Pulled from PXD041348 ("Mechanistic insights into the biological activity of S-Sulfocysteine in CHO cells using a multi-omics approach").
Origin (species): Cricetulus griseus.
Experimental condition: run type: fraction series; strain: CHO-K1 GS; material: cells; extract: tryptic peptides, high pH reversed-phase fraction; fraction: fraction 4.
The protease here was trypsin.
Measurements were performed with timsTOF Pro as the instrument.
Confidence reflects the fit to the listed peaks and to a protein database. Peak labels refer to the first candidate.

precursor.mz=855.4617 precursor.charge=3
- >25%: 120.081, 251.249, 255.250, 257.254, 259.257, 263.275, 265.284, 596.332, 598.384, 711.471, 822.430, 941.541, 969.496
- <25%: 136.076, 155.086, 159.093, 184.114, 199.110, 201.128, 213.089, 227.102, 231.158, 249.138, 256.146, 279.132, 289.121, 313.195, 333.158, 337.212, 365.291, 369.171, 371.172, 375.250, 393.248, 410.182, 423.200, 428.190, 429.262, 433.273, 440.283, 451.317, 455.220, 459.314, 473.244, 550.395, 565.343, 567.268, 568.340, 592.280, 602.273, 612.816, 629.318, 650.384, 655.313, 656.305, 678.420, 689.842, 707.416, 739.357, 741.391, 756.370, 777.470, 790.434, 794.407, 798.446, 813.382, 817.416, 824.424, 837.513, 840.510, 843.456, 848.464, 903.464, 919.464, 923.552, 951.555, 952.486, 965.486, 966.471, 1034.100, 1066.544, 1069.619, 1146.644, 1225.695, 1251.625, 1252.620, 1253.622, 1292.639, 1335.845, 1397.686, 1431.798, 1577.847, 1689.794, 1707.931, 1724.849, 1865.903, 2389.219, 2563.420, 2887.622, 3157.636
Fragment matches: 120.081 is imm(F), 136.076 is imm(Y), 159.093 is imm(W), 371.172 is int(PWS), 428.190 is int(PWSG), 433.273 is b1, 451.317 is y1, 568.340 is a2, 596.332 is b2, 598.384 is y2, 655.313 is int(PWSGVQ), 711.471 is y3, 741.391 is y10-NH3++, 798.446 is y11++, 822.430 is b4, 840.510 is y4, 923.552 is y5-H2O, 941.541 is y5, 969.496 is b5, 1066.544 is b6, 1069.619 is y6, 1225.695 is y8, 1252.620 is b7, 1577.847 is y11-H2O, 1724.849 is b12
Best hit: (+304.21)-QYPEFPWSGVQTEIFK(+304.21) - 0.99
Elemental formula: C110[13C]14H180N22[15N]4O32 | Monoisotopic mass: 2563.3608 Da | Precursor mass error: +1.0 ppm | Share of listed intensity explained: 39% | Bonds covered: 13 of 15 | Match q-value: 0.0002 | From protein: Tubulin tyrosine ligase-like family, member 12 (Ttll12, G3HXU0) | Organism: Cricetulus griseus | Stretches of unproven order: P3-E4, G9-V10